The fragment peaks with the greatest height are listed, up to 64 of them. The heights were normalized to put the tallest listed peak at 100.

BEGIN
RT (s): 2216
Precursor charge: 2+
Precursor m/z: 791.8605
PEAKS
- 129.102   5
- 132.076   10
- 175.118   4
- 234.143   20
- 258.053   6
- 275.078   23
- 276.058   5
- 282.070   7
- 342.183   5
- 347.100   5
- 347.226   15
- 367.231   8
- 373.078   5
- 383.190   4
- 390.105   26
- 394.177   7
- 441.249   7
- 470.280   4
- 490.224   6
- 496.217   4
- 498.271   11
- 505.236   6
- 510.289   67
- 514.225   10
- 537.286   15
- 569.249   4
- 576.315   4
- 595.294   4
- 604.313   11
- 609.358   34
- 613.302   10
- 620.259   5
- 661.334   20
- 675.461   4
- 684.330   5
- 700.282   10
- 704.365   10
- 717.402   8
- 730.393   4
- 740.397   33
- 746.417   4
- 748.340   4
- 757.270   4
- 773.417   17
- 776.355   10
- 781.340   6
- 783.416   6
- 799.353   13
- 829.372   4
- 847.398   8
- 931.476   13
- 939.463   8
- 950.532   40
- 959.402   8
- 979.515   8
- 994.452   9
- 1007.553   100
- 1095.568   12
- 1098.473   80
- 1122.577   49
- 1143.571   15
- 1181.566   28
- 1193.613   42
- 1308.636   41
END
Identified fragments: 234.143 is y2 +SK; 347.226 is y3 +I; 510.289 is y4 +Y; 609.358 is y5 +V; 740.397 is y6 +M; 950.532 is y8 +PL; 1007.553 is y9 +G; 1122.577 is y10 +D; 1193.613 is y11 +A; 1308.636 is y12 +D; 275.078 is b2 +NC(cam); 390.105 is b3 +D; 129.102 is y1-H2O; 258.053 is b2-NH3; 373.078 is b3-NH3; 342.183 is internal PLM; 347.100 is internal C(cam)DA; 383.190 is internal DGPL; 394.177 is internal MVY; 441.249 is internal PLMV; 604.313 is internal PLMVY
Putative peptide: NC(cam)DADGPLMVYISK
Estimated confidence: 0.99
Calculated monoisotopic mass: 1581.7167 Da
Mass error: -6.5 ppm
Neutral mass: 1581.706 Da
Order not fixed by the main ion series: N1-C2, P7-L8, S13-K14

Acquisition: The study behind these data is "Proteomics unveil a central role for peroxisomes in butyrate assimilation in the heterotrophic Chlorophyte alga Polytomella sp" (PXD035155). Taxonomy: Polytomella sp. SAG 198.80. Peptides were produced with trypsin as the protease. Data acquired on Q Exactive HF.